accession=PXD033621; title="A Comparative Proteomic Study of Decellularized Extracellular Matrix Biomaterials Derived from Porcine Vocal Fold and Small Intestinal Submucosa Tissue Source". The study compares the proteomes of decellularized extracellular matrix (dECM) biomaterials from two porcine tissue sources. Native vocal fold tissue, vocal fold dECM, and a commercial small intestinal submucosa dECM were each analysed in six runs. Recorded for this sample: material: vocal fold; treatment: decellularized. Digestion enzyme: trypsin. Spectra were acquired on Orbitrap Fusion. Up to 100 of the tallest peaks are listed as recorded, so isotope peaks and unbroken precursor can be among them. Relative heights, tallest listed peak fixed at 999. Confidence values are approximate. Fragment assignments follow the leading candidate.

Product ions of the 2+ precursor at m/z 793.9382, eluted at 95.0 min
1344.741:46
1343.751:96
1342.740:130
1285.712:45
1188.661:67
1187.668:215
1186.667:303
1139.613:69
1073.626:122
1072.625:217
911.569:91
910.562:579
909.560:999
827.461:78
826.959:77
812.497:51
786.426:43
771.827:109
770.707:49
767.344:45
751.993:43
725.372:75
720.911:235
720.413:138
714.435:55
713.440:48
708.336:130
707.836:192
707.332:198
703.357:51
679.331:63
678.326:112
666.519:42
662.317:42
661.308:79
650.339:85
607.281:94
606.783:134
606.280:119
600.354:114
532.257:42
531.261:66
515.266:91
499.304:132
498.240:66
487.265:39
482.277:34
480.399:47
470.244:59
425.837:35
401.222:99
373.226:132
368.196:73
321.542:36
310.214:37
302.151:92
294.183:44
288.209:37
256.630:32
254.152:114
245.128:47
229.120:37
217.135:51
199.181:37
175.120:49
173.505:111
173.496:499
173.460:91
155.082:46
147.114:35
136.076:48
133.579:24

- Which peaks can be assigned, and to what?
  {"175.120": "y1 +R", "288.209": "y2 +L", "499.304": "y4 +PN", "600.354": "y5 +T", "713.440": "y6 +L", "812.497": "y7 +V", "909.560": "y8 +P", "1072.625": "y9 +Y", "1186.667": "y10 +N", "1285.712": "y11 +V", "1342.740": "y12 +G", "720.413": "y13^2 +P", "245.128": "b2 +FP", "302.151": "b3 +G", "401.222": "b4 +V", "515.266": "b5 +N", "678.326": "b6 +Y", "482.277": "y4-NH3", "498.240": "b5-NH3", "661.308": "b6-NH3", "217.135": "a2", "373.226": "a4", "650.339": "a6", "155.082": "internal PG", "254.152": "internal PGV", "310.214": "internal PVL", "368.196": "internal PGVN", "531.261": "internal PGVNY", "136.076": "immonium Y", "662.317": "b6-NH3 13C", "679.331": "b6 13C", "720.911": "y13^2 13C", "910.562": "y8 13C", "911.569": "y8 13C2", "1073.626": "y9 13C", "1187.668": "y10 13C", "1188.661": "y10 13C2", "1343.751": "y12 13C"}

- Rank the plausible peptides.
  FPGVNYPVLTPNLR (confidence 99%)